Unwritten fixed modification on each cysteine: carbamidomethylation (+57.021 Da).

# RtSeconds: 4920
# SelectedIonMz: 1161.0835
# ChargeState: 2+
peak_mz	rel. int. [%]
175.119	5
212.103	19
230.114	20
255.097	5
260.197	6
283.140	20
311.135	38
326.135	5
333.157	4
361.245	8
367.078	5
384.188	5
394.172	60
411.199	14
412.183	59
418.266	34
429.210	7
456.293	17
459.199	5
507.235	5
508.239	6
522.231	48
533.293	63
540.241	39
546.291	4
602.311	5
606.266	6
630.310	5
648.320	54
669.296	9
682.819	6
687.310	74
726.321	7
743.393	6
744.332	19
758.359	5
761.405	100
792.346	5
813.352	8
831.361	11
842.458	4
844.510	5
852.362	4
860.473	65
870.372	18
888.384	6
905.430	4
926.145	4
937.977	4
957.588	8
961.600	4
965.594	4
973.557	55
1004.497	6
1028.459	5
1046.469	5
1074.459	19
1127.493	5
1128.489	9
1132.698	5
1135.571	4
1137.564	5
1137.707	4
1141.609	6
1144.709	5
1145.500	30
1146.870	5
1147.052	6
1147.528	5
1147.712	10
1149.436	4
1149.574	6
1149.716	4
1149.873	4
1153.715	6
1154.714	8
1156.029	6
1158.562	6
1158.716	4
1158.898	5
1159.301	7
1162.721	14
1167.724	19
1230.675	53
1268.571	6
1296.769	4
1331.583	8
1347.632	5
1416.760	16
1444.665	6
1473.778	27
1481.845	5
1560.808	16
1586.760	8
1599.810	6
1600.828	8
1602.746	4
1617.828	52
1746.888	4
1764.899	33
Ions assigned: y2 at 260.20 | y3 at 361.25 | y4 at 418.27 | y5 at 533.29 | y6 at 648.32 | y7 at 761.41 | y8 at 860.47 | y9 at 973.56 | y11 at 1230.68 | y12 at 1416.76 | y13 at 1473.78 | y14 at 1560.81 | y15 at 1617.83 | y16 at 1764.90 | b5 at 429.21 | y6-H2O at 630.31 | y7-H2O at 743.39 | y8-H2O at 842.46 | y15-H2O at 1599.81 | y16-H2O at 1746.89 | y17-H2O 2+ at 937.98 | b4-NH3 at 311.14 | b5-H2O at 411.20 | b5-NH3 at 412.18 | b6-NH3 at 540.24 | b7-NH3 at 687.31 | b8-NH3 at 744.33 | b9-NH3 at 831.36 | b10-NH3 at 888.38 | b11-NH3 at 1074.46 | b12-NH3 at 1145.50 | b13-NH3 at 1331.58 | b14-NH3 at 1444.67 | internal-TQ-H2O at 212.10 | internal-TQ at 230.11 | internal-QFG at 333.16
Matches:
1) QAGATQFGSGWAWLVLDN(deam)GTLK: 99%
Formula: C106H157N27O32; Theoretical neutral mass: 2320.1488 Da; Observed mass: 2320.152 Da

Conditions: The sample was taken from Synechocystis sp. PCC 6803 substr. GT-I. Sample details: strain: PCC 6803 substrain GT-I; material: cells; medium: BG-11; setting: turbidostat photobioreactor, artificial day-night light regime, 7% CO2. Digestion was done with trypsin. Recorded with HCD fragmentation (instrument: Q Exactive HF).